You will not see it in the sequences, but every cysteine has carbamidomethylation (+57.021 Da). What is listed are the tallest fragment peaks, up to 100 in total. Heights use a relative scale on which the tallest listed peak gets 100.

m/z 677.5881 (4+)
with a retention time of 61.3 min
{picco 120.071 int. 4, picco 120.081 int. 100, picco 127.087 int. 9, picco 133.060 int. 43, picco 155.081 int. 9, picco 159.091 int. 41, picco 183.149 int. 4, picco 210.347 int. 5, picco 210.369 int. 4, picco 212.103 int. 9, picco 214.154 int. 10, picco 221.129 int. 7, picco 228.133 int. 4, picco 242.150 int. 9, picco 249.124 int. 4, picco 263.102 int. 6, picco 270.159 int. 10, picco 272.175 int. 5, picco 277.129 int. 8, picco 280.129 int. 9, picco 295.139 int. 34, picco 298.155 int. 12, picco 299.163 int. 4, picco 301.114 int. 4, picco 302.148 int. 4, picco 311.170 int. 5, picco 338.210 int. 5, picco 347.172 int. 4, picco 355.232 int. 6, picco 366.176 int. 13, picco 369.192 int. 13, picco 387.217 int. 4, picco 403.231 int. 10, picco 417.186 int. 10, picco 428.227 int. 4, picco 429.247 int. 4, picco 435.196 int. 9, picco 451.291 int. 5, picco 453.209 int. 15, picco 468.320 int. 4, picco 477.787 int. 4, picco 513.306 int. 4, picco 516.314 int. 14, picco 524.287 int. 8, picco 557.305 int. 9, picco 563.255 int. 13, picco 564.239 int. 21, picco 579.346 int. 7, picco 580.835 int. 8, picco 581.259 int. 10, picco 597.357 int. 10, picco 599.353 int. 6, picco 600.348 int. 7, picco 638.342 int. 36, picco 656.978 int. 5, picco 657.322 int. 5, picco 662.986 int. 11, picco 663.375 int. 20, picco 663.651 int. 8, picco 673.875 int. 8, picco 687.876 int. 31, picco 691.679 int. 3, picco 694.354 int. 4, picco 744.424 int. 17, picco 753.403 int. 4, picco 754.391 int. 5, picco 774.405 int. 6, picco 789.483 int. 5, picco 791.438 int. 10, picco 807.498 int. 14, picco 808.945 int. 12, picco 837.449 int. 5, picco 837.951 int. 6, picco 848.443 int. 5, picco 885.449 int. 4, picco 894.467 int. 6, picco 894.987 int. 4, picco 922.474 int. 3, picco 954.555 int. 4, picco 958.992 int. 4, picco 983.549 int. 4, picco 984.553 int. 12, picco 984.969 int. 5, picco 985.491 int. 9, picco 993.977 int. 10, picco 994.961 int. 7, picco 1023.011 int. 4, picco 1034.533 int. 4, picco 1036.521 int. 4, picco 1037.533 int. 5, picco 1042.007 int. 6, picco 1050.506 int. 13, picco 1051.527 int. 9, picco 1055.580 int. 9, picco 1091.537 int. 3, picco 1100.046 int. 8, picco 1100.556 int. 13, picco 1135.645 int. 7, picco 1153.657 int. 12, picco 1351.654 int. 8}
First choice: GPFENLLQHLSDPWHNTIVQTFN (confidence 90%)
Modified residues: none
Formula: C124H179N33O36
Calculated mass: 2706.3190 Da
Mass error: +1.6 ppm
Intensity explained: 33%
Bond coverage: 9 of 22
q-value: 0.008
Measured neutral mass: 2706.323 Da
Stretches of unproven order: G1-P2, E4-H9, L10-D12, P13-T17, Q20-T21
Ions assigned: imm. F = 120.08, a2 = 127.09, y1 = 133.06, b2 = 155.08, imm. W = 159.09, y2-NH3 = 263.10, y2 = 280.13, b3 = 302.15, internal-LLQ = 355.23, internal-HLSD = 453.21, b17+++ = 662.99, b7-H2O = 753.40, b17-H2O++ = 984.97, b17++ = 993.98, b9 = 1036.52, b9 13C = 1037.53, b18-NH3++ = 1042.01, b18++ = 1050.51, b19-NH3++ = 1091.54, b19++ = 1100.05, b19++ 13C = 1100.56, b12 = 1351.65

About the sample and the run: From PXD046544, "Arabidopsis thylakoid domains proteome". Sample species: Arabidopsis thaliana. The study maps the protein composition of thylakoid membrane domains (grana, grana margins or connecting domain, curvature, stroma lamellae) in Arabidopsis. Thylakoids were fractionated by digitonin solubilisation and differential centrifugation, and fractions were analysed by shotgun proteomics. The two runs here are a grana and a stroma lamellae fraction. Experimental condition: strain: Col-0; genotype: wild type; material: thylakoid stroma lamellae fraction. For digestion, trypsin was used. Instrument: Q Exactive, HCD.